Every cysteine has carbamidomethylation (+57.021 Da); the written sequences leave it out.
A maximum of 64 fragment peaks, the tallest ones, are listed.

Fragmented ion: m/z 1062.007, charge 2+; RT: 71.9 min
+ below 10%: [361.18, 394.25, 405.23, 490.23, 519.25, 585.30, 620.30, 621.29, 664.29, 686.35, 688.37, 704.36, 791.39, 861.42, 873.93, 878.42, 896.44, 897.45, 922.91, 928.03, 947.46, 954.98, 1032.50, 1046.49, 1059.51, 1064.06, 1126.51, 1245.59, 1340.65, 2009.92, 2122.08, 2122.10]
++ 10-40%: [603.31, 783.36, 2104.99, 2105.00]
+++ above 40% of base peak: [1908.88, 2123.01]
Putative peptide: LTPAGYTSSWYIYTDAASR 0.99
Formula: C97H139N23O31 | Calculated monoisotopic mass: 2122.0007 Da | Backbone bonds with an ion: 11 of 18 | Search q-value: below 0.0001 | Observed mass: 2121.999 Da | Residues the ladder does not order: P3-Y6, D15-R19
Matched peaks: internal-PAGYT = 490.23, y5 = 519.25, b6-H2O = 585.30, b6 = 603.31, y6 = 620.30, b7-H2O = 686.35, b7 = 704.36, y7 = 783.36, b8 = 791.39, b9 = 878.42, y8 = 896.44, b10-H2O = 1046.49, y9 = 1059.51, y10 = 1245.59, b12 = 1340.65, y17 = 1908.88, y18 = 2009.92, prec = 2123.01

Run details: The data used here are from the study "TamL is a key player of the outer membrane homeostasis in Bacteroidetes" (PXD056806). Species sampled: Flavobacterium johnsoniae. Sample details: medium: CYE medium. Proteolysis was carried out with trypsin. The mass spectrometer used for acquisition was timsTOF Pro.